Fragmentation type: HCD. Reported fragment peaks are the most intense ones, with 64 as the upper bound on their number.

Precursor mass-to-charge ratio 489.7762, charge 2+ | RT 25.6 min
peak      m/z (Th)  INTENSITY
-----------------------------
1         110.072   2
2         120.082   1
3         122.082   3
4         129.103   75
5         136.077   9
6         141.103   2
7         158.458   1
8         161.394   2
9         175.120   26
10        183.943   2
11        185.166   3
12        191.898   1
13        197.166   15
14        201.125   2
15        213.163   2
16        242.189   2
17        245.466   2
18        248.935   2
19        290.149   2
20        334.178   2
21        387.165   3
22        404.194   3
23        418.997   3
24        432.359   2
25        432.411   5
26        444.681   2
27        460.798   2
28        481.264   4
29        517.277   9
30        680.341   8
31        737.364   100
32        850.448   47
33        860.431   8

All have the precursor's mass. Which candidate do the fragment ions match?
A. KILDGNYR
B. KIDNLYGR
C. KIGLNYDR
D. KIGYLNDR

D, i.e. KIGYLNDR. Matching the b and y ions to the spectrum gives 4 for A, 4 for B, 6 for C and 8 for D.

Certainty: very high, 99%
Fragment assignments: immonium Y 136.08 | y1 175.12 | b2 242.19 | y2 290.15 | internal-IGY 334.18 | y3-NH3 387.17 | y3 404.19 | p-NH3++ 481.26 | y4 517.28 | y5 680.34 | y6 737.36 | y7 850.45